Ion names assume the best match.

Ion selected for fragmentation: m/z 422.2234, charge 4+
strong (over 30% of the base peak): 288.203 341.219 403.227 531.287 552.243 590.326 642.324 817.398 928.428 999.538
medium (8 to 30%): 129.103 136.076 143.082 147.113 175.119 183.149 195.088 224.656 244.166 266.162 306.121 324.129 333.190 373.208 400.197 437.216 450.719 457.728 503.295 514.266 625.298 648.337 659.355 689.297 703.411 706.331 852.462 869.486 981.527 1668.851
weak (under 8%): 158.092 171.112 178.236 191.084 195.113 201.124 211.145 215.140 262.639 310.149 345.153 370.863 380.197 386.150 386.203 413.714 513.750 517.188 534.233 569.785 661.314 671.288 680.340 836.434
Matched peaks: 288.203 [y2], 403.227 [y3], 552.243 [b5], 817.398 [b7], 531.287 [y4], 642.324 [b11^2], 514.266 [b9^2], 175.119 [y1], 324.129 [b3], 689.297 [b6], 659.355 [y5], 437.216 [b4], 852.462 [y7-NH3], 195.088 [b2], 183.149 [internal PI-CO], 400.197 [b7-H2O^2], 266.162 [internal HK], 457.728 [b8^2], 306.121 [b3-H2O], 869.486 [y7], 345.153 [b6^2], 158.092 [y1-NH3], 569.785 [b10-NH3^2], 386.203 [y3-NH3], 211.145 [internal PI], 534.233 [b5-H2O], 671.288 [b6-H2O]
ID: HGELDHKPIQQDLR - high
Precursor error: -0.0 ppm | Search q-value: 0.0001 | From protein: Aminopeptidase (LOC113497103, A0A7E5VVH8) | Protein's organism: Trichoplusia ni | Order taken from the database: H1-G2

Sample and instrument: Species in the dataset: Spodoptera frugiperda and Trichoplusia ni. The sample: strain: High Five; material: cells; extract: tryptic peptides, high pH reversed-phase prefractionated; method: MaxQuant Andromeda peak list, HCD FTMS. Proteolysis: trypsin. Fragment peaks have been charge-reduced to 1+ wherever their charge could be determined.